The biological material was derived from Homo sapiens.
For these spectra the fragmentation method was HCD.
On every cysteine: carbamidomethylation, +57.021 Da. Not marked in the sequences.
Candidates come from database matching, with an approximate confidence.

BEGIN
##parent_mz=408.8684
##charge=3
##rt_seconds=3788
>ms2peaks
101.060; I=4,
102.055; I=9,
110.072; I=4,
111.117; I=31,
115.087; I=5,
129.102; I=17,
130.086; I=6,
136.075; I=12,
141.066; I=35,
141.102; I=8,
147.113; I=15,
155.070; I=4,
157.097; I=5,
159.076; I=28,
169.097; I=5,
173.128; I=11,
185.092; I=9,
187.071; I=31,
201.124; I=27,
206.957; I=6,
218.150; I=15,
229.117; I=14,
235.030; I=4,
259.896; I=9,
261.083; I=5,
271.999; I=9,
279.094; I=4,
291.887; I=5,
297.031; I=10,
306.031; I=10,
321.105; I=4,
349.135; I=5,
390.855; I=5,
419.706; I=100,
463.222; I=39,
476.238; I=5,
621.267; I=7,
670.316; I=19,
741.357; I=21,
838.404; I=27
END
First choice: ADLSPAGHEEAK (confidence 99%)
Mods: none
Bonds covered: 8 of 11
Measured neutral mass: 1223.583 Da
Order not fixed by the main ion series: A1-D2, G7-H8
Fragment ions: 102.06 -> imm(E), 110.07 -> imm(H), 129.10 -> y1-H2O+, 130.09 -> y1-NH3+, 141.10 -> internal-PA-CO, 147.11 -> y1+, 157.10 -> internal-SP-CO, 159.08 -> a2+, 169.10 -> internal-PA, 185.09 -> internal-SP, 187.07 -> b2+, 201.12 -> y2-NH3+, 218.15 -> y2+, 229.12 -> internal-DL, 419.71 -> y8++, 463.22 -> y9++, 476.24 -> y4+, 621.27 -> internal-PAGHEE, 670.32 -> y6+, 741.36 -> y7+, 838.40 -> y8+